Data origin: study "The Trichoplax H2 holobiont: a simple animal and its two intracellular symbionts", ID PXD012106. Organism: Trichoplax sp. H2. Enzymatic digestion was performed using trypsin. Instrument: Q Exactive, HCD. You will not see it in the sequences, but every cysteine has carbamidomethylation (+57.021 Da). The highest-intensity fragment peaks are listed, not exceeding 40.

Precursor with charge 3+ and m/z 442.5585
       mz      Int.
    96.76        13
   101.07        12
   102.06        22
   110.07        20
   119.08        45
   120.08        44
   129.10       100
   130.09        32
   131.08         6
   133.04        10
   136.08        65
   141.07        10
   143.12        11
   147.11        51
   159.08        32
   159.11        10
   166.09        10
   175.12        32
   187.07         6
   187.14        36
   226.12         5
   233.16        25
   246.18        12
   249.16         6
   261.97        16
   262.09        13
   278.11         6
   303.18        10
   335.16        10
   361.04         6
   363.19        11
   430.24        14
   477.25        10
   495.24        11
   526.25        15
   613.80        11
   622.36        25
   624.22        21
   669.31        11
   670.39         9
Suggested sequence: VSADKDAIYSEK (confidence 0.90)
Elemental formula: C57H92N14O22; Calculated mass: 1324.6511 Da; Error: +2.0 ppm; Explained intensity: 40%; Bonds covered: 5 of 11; Neutral mass: 1324.654 Da
Fragment ions: 147.11 is y1; 363.19 is y3; 526.25 is y4; 477.25 is y8++; 613.80 is y11++; 129.10 is y1-H2O; 130.09 is y1-NH3; 159.11 is a2; 102.06 is immonium E; 136.08 is immonium Y